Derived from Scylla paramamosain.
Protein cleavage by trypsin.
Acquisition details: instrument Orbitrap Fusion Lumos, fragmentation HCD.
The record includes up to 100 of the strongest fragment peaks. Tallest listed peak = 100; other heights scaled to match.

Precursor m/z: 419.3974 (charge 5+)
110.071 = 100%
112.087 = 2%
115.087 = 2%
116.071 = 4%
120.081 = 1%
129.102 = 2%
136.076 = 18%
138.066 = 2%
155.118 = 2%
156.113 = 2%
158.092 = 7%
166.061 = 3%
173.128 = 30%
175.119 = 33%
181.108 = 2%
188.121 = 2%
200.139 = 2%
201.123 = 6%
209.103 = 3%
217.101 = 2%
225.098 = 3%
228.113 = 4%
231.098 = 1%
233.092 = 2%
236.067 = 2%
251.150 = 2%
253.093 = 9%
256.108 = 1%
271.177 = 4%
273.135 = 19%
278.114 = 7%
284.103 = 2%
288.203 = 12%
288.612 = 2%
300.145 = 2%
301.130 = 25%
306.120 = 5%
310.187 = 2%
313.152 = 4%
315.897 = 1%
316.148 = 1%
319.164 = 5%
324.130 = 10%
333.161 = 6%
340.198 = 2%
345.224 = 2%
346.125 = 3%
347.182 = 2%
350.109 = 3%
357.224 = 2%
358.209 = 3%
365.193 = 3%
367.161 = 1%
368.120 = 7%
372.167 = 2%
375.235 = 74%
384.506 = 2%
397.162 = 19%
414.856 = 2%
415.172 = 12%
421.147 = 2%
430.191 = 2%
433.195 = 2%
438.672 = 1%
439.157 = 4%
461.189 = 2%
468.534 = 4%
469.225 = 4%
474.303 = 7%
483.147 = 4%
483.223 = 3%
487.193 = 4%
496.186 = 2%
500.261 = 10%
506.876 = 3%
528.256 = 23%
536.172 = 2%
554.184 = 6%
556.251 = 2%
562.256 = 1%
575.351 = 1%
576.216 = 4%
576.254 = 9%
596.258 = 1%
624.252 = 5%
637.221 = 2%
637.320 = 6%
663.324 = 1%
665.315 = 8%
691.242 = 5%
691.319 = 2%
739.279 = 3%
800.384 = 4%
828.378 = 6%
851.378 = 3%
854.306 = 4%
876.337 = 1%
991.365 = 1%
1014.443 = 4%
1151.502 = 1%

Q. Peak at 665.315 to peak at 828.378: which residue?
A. The gap comes to 163.063. The residue that fits is tyrosine (Y), residue mass 163.063.

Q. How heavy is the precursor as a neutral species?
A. Neutral mass = 5 × (m/z − 1.00728) = 2091.951 Da.

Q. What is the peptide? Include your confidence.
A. HYNIHYHADHDDTVSIR, very high

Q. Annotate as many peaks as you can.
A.
110.071 immonium H
375.235 y3
175.119 y1
173.128 TV-CO internal
301.130 b2
528.256 b4
273.135 a2
397.162 b3-H2O
136.076 immonium Y
288.203 y2
415.172 b3
500.261 a4
324.130 HAD internal
576.254 b9++
253.093 DH internal
665.315 b5
158.092 y1-NH3
368.120 DHD internal
278.114 YN internal
474.303 y4
333.161 b5++
828.378 b6
637.320 a5
201.123 TV internal
468.534 b11+++
439.157 ADHD internal
487.193 YHAD internal
483.147 DHDD internal
271.177 y2-NH3
800.384 a6
506.876 b12+++
365.193 NIH internal
225.098 DH-CO internal
209.103 HA internal
358.209 y3-NH3
483.223 b7++
430.191 b10+++
372.167 YHA internal
461.189 HADH internal
556.251 y10-NH3++
357.224 y3-H2O
251.150 IH internal
384.506 b9+++
181.108 HA-CO internal
112.087 immonium R-NH3
188.121 y3++
575.351 y5
1151.502 b9
316.148 DTV internal

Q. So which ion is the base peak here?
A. The ion observed at m/z 110.071 is immonium H. It represents the immonium ion of histidine.

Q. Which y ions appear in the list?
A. y1, y2, y3, y4 and y5.

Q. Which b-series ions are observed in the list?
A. b2, b3, b4, b5, b6, b7, b9, b10, b11 and b12.